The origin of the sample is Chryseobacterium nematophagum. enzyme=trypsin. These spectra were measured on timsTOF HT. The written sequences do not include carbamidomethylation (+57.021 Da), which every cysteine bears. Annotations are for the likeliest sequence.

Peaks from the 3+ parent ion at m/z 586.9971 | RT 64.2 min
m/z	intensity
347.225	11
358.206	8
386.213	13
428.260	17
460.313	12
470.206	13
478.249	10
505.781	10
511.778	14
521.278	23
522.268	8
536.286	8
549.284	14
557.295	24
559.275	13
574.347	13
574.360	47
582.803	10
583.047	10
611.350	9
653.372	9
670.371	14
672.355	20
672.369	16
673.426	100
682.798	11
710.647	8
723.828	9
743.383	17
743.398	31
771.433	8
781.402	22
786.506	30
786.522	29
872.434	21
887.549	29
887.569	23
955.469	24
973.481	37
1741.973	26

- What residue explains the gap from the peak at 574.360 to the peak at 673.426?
  Taking the difference yields 99.066, in agreement with valine (V), residue mass 99.068.

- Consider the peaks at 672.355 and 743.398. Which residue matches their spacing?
  Gap of 71.043 observed, consistent with residue mass 71.037 for alanine (A).

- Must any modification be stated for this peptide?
  Yes. Modification entry: deamidation on N5.

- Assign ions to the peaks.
  347.225	y3
460.313	y4
478.249	b9-H2O++
559.275	b5
574.360	y5
672.355	b6
673.426	y6
743.398	b7
786.506	y7
872.434	b8
887.549	y8
955.469	b9-H2O
973.481	b9

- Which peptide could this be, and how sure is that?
  SDLKN[Deamidated]LAETLVNLTVK
Match probability: 95%
Also possible: n/a

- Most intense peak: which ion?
  m/z 673.426, ion y6, the last 6 residues (VNLTVK), charge 1+.

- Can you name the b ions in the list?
  b5, b6, b7, b8 and b9.

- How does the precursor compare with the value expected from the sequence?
  Using the theoretical m/z of 586.9998, one obtains an error of -4.5 ppm.

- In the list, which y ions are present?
  y3, y4, y5, y6, y7 and y8.